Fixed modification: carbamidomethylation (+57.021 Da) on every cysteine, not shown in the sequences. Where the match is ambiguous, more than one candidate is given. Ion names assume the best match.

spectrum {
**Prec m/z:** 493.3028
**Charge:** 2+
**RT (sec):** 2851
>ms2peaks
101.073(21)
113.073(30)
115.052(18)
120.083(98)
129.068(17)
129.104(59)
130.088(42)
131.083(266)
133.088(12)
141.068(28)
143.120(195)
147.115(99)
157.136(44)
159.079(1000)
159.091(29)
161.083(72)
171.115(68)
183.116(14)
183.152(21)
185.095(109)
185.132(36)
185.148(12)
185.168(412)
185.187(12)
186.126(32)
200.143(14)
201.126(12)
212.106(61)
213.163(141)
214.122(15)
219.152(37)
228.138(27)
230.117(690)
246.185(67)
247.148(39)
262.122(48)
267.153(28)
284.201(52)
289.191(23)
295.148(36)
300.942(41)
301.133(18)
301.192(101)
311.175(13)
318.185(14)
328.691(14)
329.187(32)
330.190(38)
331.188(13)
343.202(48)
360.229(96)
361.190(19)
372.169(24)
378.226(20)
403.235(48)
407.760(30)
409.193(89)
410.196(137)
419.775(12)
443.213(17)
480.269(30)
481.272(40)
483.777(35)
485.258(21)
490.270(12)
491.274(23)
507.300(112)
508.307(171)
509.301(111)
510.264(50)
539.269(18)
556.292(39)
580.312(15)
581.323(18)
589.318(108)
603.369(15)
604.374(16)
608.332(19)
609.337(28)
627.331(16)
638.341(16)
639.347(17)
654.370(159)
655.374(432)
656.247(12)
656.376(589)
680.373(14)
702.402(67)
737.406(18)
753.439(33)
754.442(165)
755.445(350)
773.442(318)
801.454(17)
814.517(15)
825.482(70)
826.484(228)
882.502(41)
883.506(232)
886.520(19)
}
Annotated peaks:
147.12: y1 +K
289.19: y3 +AA
403.24: y4 +N
589.32: y5 +W
702.40: y6 +I
773.44: y7 +A
886.52: y8 +I
213.16: b2 +VI
284.20: b3 +A
129.10: y1-18
130.09: y1-17
200.14: y2-18
201.13: y2-17
185.17: a2
159.09: immonium W
Ranking:
#1 VIAIWNAAK, firm, 99%
Modified residues: none
Matched intensity: 17%
Cleavages seen: 7 of 8
Source protein: DNA-directed RNA polymerase subunit beta' (rpoC, P77839)
Residues: 701-709
Species: Brochothrix thermosphacta
Order not shown by the fragments: none
Another precursor seems to contribute: TGAVFFNVK (2+), giving b2 159.08, b3 230.12, y2 246.19, b4 329.19, y3 360.23, y4 507.30, y5 654.37, y6 753.44

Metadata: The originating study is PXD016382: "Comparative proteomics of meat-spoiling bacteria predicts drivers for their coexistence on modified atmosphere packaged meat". The sample: material: bacterial cells; medium: meat simulation medium; time: exponential growth phase. The protease here was trypsin. Note that the data were acquired on Q Exactive HF-X with HCD fragmentation.